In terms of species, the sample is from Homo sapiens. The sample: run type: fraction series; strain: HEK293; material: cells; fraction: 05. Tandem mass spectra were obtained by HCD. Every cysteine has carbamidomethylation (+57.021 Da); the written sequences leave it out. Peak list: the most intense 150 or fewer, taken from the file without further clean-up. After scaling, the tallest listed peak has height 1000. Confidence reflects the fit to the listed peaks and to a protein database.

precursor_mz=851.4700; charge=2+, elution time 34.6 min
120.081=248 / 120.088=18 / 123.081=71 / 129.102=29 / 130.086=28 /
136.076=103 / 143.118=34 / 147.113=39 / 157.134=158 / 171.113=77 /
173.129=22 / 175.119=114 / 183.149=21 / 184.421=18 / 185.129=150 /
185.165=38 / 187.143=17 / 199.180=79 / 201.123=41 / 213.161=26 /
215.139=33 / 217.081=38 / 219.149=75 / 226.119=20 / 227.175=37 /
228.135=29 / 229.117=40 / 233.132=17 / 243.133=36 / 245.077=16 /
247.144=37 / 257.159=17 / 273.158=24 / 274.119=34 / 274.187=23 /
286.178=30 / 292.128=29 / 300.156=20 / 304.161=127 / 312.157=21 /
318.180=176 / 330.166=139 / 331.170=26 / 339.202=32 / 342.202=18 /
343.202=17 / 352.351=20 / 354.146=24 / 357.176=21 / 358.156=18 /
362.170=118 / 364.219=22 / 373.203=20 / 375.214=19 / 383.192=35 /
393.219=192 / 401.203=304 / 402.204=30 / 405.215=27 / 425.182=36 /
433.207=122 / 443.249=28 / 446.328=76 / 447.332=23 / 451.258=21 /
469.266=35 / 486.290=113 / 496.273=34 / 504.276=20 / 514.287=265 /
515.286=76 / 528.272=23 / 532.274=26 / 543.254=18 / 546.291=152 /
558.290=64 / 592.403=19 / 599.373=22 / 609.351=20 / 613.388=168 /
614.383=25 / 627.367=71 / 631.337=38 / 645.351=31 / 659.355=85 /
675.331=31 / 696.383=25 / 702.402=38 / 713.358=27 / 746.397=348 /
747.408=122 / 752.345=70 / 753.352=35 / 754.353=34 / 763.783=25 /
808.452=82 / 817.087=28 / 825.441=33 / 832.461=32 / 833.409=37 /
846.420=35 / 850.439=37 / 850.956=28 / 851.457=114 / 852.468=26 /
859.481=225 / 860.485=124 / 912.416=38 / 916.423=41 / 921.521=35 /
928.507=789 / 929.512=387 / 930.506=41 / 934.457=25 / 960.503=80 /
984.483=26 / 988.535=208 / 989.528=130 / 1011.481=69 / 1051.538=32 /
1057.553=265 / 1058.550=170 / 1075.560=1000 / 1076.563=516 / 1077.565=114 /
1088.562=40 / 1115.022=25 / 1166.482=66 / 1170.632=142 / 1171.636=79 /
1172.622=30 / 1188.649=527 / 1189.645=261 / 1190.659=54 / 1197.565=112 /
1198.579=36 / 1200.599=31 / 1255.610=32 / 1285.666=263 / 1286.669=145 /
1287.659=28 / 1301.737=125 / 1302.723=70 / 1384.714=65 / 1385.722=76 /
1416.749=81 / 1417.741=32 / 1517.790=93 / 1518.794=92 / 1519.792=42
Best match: AITDLISELSLLEER (confident)
Modifications: none
Formula: C74H128N18O27
Precursor mass error: +3.4 ppm
Intensity explained: 53%
Order taken from the database: A1-I2, S10-L11
Identified fragments:
mz,ion
157.134,a2
173.129,internal IS-28
175.119,y1
185.129,b2
187.143,internal IT-28
199.180,internal LI-28
201.123,internal IS
215.139,internal IT
217.081,internal TD
227.175,internal LI
229.117,internal DL
243.133,internal EL
286.178,b3
304.161,y2
312.157,internal ITD-18
330.166,internal ITD
331.170,internal ITD+i
342.202,internal DLI
383.192,b4-18
401.203,b4
402.204,b4+i
433.207,y3
443.249,internal ITDL
486.290,a5
496.273,b5-18
514.287,b5
515.286,b5+i
528.272,y4-18
546.291,y4
599.373,a6
609.351,b6-18
627.367,b6
696.383,b7-18
746.397,y6
825.441,b8-18
859.481,y7
860.485,y7+i
988.535,y8
1057.553,y9-18
1058.550,y9-18+i
1075.560,y9
1076.563,y9+i
1077.565,y9+2i
1170.632,y10-18
1171.636,y10-18+i
1188.649,y10
1189.645,y10+i
1301.737,y11
1416.749,y12
1417.741,y12+i
1517.790,y13
1518.794,y13+i
1519.792,y13+2i